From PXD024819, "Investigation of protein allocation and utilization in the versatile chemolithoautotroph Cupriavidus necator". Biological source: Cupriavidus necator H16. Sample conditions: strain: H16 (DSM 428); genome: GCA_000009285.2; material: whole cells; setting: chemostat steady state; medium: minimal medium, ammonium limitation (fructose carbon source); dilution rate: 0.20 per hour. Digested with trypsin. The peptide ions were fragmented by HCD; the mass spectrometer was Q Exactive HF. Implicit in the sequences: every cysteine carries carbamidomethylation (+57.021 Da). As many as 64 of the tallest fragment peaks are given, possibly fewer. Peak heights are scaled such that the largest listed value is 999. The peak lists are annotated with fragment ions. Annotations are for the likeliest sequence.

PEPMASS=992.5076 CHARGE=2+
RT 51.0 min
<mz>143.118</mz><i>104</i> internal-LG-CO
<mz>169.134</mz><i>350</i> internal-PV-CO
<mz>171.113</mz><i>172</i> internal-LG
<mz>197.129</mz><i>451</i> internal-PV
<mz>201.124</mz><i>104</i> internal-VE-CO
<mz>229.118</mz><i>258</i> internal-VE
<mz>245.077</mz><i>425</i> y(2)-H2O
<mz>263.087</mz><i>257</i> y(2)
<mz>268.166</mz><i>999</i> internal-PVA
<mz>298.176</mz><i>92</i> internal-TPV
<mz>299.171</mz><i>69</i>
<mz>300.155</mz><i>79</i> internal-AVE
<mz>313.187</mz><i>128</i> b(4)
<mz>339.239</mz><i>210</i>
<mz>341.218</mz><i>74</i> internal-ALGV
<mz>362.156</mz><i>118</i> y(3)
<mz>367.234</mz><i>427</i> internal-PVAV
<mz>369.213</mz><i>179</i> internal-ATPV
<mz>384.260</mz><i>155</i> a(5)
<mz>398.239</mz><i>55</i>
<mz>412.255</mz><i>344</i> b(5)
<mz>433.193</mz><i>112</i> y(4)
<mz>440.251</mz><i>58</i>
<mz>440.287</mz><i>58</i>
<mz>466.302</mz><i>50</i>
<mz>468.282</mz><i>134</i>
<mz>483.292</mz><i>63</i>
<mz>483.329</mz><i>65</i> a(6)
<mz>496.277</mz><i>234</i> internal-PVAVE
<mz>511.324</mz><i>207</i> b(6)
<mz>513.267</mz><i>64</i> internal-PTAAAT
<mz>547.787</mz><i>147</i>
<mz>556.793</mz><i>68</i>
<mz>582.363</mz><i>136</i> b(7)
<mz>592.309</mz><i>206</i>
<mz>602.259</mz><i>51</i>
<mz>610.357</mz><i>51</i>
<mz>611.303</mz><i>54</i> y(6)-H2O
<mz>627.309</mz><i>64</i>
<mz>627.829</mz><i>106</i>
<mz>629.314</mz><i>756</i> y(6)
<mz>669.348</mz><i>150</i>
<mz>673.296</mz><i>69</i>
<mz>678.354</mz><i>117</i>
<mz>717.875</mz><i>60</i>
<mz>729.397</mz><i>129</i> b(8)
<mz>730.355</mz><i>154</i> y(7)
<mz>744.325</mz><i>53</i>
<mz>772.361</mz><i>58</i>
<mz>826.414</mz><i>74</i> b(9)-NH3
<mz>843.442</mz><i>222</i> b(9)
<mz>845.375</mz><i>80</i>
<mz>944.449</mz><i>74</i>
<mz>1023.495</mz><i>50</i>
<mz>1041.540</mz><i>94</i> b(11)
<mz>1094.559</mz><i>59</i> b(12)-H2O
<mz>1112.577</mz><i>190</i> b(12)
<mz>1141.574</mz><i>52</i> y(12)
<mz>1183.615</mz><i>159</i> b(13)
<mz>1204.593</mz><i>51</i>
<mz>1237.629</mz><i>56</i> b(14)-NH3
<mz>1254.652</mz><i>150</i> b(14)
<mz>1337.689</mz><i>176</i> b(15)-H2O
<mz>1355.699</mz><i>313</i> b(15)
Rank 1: AALGVVAM[Oxidation]NPTAAATPVAVED
Confidence in the match: high
Runners-up: nothing close
Intensity explained: 79%; Cleavages seen: 14 of 20; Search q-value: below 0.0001; Protein: Protein RecA (recA, Q0KE78); Position in protein: 334-354; Neutral mass: 1983.001 Da; Residues whose order the peaks leave open: A1-G4, P10-T11, P16-V17, E20-D21